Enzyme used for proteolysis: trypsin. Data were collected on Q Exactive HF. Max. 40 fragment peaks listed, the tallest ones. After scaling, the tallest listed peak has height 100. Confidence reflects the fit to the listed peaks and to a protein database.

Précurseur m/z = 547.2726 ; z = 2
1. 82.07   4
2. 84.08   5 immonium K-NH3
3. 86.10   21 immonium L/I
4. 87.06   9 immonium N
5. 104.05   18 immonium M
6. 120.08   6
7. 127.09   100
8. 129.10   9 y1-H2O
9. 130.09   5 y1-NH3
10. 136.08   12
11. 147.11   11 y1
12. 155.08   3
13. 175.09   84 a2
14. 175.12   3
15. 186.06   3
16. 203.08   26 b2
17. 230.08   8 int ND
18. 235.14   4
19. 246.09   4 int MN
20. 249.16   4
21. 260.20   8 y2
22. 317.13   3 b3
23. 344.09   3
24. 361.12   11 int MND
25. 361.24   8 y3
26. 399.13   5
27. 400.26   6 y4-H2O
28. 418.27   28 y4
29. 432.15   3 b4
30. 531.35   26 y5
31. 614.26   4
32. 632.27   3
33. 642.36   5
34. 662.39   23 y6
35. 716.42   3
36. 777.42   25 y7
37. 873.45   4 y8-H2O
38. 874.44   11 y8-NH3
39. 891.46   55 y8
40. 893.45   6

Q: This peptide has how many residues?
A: The peptide has 10 residues.

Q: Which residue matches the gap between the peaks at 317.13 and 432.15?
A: It works out to 115.02, which fits aspartate (D) (residue mass 115.03).

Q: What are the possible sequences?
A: AMNDMLGTLK 0.99

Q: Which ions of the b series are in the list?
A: b2, b3 and b4.